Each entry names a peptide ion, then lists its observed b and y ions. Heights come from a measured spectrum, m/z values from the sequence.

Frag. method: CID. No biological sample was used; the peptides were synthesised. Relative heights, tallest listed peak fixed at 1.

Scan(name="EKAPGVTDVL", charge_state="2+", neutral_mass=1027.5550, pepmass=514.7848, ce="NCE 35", mz_array=np.array([231.170,258.145,329.182,346.197,399.703,426.235,447.245,449.237,483.256,546.313,582.325,603.335,683.372,700.388,771.425,798.399,897.468]), intensity_array=np.array([0.147,0.040,0.160,0.093,0.053,0.360,1.000,0.667,0.053,0.027,0.200,0.040,0.053,0.707,0.333,0.147,0.147]), label=["y2","b2","b3","y3","b8++","b4","y4","b9++","b5","y5","b6","y6","b7","y7","y8","b8","b9"])

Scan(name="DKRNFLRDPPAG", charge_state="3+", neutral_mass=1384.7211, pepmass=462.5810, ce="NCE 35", mz_array=np.array([147.076,200.619,244.129,257.640,331.174,341.182,363.201,387.716,400.230,436.735,456.209,465.767,514.273,523.281,571.807,612.310,620.333,635.854,655.852,661.342]), intensity_array=np.array([0.020,0.040,0.030,0.020,0.010,0.290,0.020,0.030,0.030,0.030,0.520,0.040,0.140,1.000,0.370,0.160,0.320,0.040,0.400,0.010]), label=["y2","b3++","y3","b4++","b5++","y4","y7++","b6++","b3","y8++","y5","b7++","b4","b8++","y10++","y6","b10++","y11++","b11++","b5"])

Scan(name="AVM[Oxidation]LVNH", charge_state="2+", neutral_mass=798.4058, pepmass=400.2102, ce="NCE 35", mz_array=np.array([156.077,171.113,270.120,315.157,318.148,364.692,369.188,431.232,482.272,530.301,629.308,644.344]), intensity_array=np.array([0.140,0.280,0.160,0.660,0.250,0.130,0.260,0.100,0.420,0.090,1.000,0.030]), label=["y1","b2","y2","y5++","b3","y6++","y3","b4","y4","b5","y5","b6"])

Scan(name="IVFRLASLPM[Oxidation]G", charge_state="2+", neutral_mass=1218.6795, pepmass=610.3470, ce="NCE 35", mz_array=np.array([223.075,320.127,433.212,499.313,504.271,516.329,520.244,572.831,591.281,629.413,700.450,787.482,900.567,1007.534]), intensity_array=np.array([0.020,0.690,0.080,0.020,0.030,0.020,0.100,0.110,0.020,0.020,0.180,0.100,1.000,0.030]), label=["y2","y3","y4","b9++","y9++","b4","y5","b10++","y6","b5","b6","b7","b8","y9"])

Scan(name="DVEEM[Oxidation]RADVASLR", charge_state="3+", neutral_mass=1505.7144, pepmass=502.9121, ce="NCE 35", mz_array=np.array([175.119,188.121,215.103,273.174,344.145,375.235,388.666,424.184,444.257,446.272,473.188,481.698,517.774,531.232,545.341,566.751,582.296,610.267,620.223,646.817,660.367,696.351,962.388]), intensity_array=np.array([0.020,0.010,0.100,0.010,0.030,0.060,0.030,0.070,0.030,0.140,0.040,0.160,0.080,0.100,0.050,0.050,0.110,0.010,0.020,1.000,0.070,0.010,0.010]), label=["y1","y3++","b2","y5++","b3","y3","b6++","b7++","y8++","y4","b4","b8++","y9++","b9++","y5","b10++","y10++","b11++","b5","y11++","y6","y12++","b8"])

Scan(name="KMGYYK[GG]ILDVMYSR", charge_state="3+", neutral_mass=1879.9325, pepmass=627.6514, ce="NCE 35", mz_array=np.array([260.143,262.151,317.164,328.165,425.214,442.221,443.218,480.228,498.763,499.760,556.255,613.816,619.832,643.291,655.323,663.350,701.363,728.870,770.350,782.895,810.402,811.406,853.918,876.926,883.434,885.429,996.518,998.513,1111.597]), intensity_array=np.array([0.010,0.030,0.010,0.020,0.240,0.030,0.060,0.100,0.010,0.200,1.000,0.220,0.030,0.120,0.280,0.210,0.020,0.140,0.690,0.010,0.090,0.070,0.030,0.100,0.280,0.100,0.040,0.100,0.010]), label=["b2","y2","b3","y5++","y3","y7++","b6++","b4","y8++","b7++","y4","b9++","y9++","b5","y5","b10++","y10++","b11++","y6","y11++","b12++","y12++","b13++","y13++","y7","b6","y8","b7","b8"])

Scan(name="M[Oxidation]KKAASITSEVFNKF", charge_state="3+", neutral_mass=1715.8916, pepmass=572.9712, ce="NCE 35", mz_array=np.array([166.086,276.138,278.150,294.181,327.684,373.715,392.205,404.233,408.224,424.239,435.721,467.755,475.270,486.245,532.276,542.787,546.307,555.293,581.810,633.339,654.361,655.345,712.366,721.388,746.423,776.414,783.404,785.435,847.471,870.436,934.503,971.483,1063.545]), intensity_array=np.array([0.040,0.020,0.010,0.060,0.030,0.220,0.080,0.020,0.120,0.230,0.050,0.140,0.030,0.090,0.340,0.070,0.130,0.730,0.350,0.050,0.410,0.580,0.540,0.040,0.170,1.000,0.200,0.060,0.090,0.300,0.010,0.160,0.020]), label=["y1","b2","y4++","y2","y5++","b7++","y6++","b3","y3","b8++","y7++","b9++","b4","y8++","b10++","y9++","b5","y4","b11++","b6","y5","b12++","b13++","y13++","b7","b14++","y6","y14++","b8","y7","b9","y8","b10"])